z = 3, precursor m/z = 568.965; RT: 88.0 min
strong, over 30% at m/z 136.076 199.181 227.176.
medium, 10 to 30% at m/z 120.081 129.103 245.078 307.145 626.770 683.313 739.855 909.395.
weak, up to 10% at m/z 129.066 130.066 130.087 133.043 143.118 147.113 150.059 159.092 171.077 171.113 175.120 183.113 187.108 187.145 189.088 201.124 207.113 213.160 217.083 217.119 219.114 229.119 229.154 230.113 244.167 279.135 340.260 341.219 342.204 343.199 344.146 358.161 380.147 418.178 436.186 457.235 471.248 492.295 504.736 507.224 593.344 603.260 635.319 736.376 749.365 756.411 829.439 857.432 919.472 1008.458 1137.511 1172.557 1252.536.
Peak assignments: 199.18: a2+, 227.18: b2+, 739.86: y12++, 307.15: y2+, 909.40: y7+, 626.77: y10++, 683.31: y11++, 129.10: y1-H2O+, 245.08: int DE, 217.08: int DE-CO, 1252.54: y10+, 229.12: int LD, 147.11: y1+, 507.22: y4+, 1008.46: y8+, 358.16: int LDE, 342.20: int LLD, 201.12: int LD-CO, 749.37: y6+, 504.74: y8++, 130.09: y1-NH3+, 340.26: b3+, 1137.51: y9+, 471.25: int LLDE, 133.04: imm C(cam), 635.32: y5+, 436.19: y3+, 344.15: int DEV, 418.18: y3-H2O+
Best match: LILLDEVC[+57.0215]NKAEC[+57.0215]K
ID confidence: 0.99
Modified residues: carbamidomethylation on C8 and carbamidomethylation on C13 | Molecular formula: C72H125N19O24S2 | Cleavages seen: 12 of 13 | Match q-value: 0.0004 | Protein: Nocturnin (NEMVEDRAFT_v1g245997, A7SLA8) | Protein positions: 175-188 | Observed mass: 1703.873 Da | Cleavage: one end was not made by the enzyme

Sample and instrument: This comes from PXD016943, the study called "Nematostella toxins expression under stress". The sample was prepared from Nematostella vectensis. Sample details: material: whole polyps (3 females pooled); strain: North Carolina population; treatment: control (20 °C, normal conditions). Enzyme: trypsin. These are HCD spectra acquired on Q Exactive.